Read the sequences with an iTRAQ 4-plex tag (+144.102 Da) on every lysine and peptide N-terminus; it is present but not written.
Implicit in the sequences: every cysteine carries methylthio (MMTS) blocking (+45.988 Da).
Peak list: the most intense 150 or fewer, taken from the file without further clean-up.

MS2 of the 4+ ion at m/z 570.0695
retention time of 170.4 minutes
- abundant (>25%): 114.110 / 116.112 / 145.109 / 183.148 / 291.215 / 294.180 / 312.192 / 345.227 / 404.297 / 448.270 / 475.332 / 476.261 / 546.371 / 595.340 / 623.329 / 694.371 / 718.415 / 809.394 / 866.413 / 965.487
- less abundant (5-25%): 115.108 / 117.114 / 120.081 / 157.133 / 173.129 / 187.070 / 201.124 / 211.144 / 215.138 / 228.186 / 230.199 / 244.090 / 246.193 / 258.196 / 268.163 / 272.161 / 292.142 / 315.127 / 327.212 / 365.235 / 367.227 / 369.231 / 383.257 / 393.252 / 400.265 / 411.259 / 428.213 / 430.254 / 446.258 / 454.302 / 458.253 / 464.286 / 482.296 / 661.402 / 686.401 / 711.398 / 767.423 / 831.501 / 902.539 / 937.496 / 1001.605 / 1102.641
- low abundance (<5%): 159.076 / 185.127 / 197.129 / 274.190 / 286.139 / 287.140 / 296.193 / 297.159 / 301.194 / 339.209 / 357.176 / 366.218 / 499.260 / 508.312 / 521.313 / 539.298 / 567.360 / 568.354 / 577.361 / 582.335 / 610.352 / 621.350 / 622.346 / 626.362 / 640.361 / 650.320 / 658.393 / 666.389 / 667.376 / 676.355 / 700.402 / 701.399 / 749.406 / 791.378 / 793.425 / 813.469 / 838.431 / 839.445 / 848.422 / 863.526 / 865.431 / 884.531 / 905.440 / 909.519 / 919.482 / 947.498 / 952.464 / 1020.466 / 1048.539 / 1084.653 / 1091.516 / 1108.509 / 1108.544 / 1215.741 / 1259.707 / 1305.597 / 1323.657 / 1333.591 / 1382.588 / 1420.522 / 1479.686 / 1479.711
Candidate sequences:
* ISMFADGVPLTVALGDAALK	confident, 99%
Molecular formula: C98[13C]6H173N23[15N]2O29S; Theoretical neutral mass: 2276.2694 Da; Precursor mass error: -9.0 ppm; Matched intensity: 83%; Bond coverage: 19 of 19; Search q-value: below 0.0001; Protein match: CBS domain-containing protein (DN052_15490, A0A2W1KKT3); Position in protein: 18-37; Organism: Acidithiobacillus ferrooxidans; Residues whose order the peaks leave open: none
Ion assignments: 114.110 tag reporter, 115.108 tag reporter, 116.112 tag reporter, 117.114 tag reporter, 120.081 F immonium, 145.109 intact tag, 157.133 int. AL-CO, 159.076 int. AD-CO, 173.129 int. TV-CO, 183.148 int. PL-CO, 185.127 int. AL, 187.070 int. AD, 197.129 int. VP, 201.124 int. TV, 211.144 int. PL, 215.138 int. LT, 230.199 a1, 244.090 int. ADG, 258.196 b1, 272.161 int. TVA, 274.190 y1-NH3, 286.139 int. LGD, 291.215 y1, 294.180 int. PLT-H2O, 312.192 int. PLT, 315.127 int. GDAA, 327.212 b2-H2O, 345.227 b2, 357.176 int. ALGD, 404.297 y2, 411.259 int. VPLT, 448.270 a3, 458.253 b3-H2O, 475.332 y3, 476.261 b3, 482.296 int. PLTVA, 546.371 y4, 595.340 a4, 623.329 b4, 661.402 y5, 676.355 b5-H2O, 694.371 b5, 700.402 y6-H2O, 701.399 y6-H2O M+1, 718.415 y6, 791.378 b6-H2O, 809.394 b6, 831.501 y7, 848.422 b7-H2O, 866.413 b7, 884.531 y8-H2O, 902.539 y8, 965.487 b8, 1001.605 y9, 1084.653 y10-H2O, 1102.641 y10, 1215.741 y11

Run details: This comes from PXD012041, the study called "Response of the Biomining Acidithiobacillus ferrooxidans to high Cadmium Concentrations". The sample under study is from Acidithiobacillus ferrooxidans ATCC 53993. Recorded for this sample: strain: ATCC 53993; material: cells; itraq mix: control (114), adapted to 100 mM CdSO4 (115), 60 min shock in 75 mM CdSO4 (116). Protease for the digest: trypsin. Source instrument: TripleTOF 5600.